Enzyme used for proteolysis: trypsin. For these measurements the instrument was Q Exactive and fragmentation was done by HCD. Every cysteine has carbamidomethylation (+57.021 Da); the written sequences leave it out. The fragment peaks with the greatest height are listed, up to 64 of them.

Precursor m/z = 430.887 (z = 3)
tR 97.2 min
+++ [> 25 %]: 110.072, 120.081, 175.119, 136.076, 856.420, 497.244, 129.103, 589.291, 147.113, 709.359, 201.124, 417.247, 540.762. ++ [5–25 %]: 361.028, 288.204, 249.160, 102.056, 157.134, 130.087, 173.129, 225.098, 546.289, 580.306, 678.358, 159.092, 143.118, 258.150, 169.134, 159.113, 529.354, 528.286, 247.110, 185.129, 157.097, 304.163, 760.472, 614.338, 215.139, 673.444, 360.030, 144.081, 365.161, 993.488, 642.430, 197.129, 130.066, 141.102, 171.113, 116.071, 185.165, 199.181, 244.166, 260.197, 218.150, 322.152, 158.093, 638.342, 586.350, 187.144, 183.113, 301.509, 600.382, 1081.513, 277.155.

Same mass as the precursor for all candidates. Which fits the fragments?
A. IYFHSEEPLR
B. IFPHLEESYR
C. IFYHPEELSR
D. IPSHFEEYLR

Option D: IPSHFEEYLR.

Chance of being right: 0.98
Fragment ions: 110.07: imm. H, 120.08: imm. F, 175.12: y1, 136.08: imm. Y, 856.42: y6, 497.24: y7(2+), 589.29: y9(2+), 709.36: y5, 540.76: y8(2+), 288.20: y2, 249.16: internal YL-28, 102.06: imm. E, 225.10: internal SH, 580.31: y4, 993.49: y7, 322.15: internal PSH, 158.09: y1-17, 277.16: internal YL